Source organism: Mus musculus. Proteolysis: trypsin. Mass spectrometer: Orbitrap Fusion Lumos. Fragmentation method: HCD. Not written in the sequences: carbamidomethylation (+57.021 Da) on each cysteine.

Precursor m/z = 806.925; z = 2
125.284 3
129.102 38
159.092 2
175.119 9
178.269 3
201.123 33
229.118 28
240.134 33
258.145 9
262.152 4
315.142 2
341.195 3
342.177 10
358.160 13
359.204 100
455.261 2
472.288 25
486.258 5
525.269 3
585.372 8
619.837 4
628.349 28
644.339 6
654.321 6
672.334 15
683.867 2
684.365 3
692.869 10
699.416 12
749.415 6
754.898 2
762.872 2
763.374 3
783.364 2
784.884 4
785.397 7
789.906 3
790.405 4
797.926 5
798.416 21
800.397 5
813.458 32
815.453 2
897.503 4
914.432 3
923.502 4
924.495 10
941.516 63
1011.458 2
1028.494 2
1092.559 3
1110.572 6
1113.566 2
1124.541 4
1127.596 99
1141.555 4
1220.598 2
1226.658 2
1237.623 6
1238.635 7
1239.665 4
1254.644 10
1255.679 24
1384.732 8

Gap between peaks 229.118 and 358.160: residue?
Peak-to-peak difference 129.042; matches glutamate (E), residue mass 129.043.

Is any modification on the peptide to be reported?
No, there is none to report.

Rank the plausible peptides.
DLEKWQNNLLPSR (prob. 0.99)

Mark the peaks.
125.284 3 ?
129.102 38 ?
159.092 2 Imm-W
175.119 9 y1
178.269 3 ?
201.123 33 a2
229.118 28 b2
240.134 33 EK-H2O internal
258.145 9 EK internal
262.152 4 y2
315.142 2 ?
341.195 3 y3-H2O
342.177 10 y3-NH3
358.160 13 b3
359.204 100 y3
455.261 2 y4-NH3
472.288 25 y4
486.258 5 b4
525.269 3 ?
585.372 8 y5
619.837 4 y10-NH3++
628.349 28 y10++
644.339 6 a5
654.321 6 b5-H2O
672.334 15 b5
683.867 2 y11-H2O++
684.365 3 y11-H2O++ iso1
692.869 10 y11++
699.416 12 y6
749.415 6 y12++
754.898 2 ?
762.872 2 ?
763.374 3 ?
783.364 2 b6-NH3
784.884 4 ?
785.397 7 ?
789.906 3 ?
790.405 4 ?
797.926 5 precursor-H2O++
798.416 21 precursor-NH3++
800.397 5 b6
813.458 32 y7
815.453 2 ?
897.503 4 ?
914.432 3 b7
923.502 4 y8-H2O
924.495 10 y8-NH3
941.516 63 y8
1011.458 2 b8-NH3
1028.494 2 ?
1092.559 3 ?
1110.572 6 y9-NH3
1113.566 2 a9
1124.541 4 b9-NH3
1127.596 99 y9
1141.555 4 b9
1220.598 2 ?
1226.658 2 a10
1237.623 6 b10-NH3
1238.635 7 b10-NH3 iso1
1239.665 4 ?
1254.644 10 b10
1255.679 24 y10
1384.732 8 y11

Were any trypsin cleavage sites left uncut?
1, namely after K4.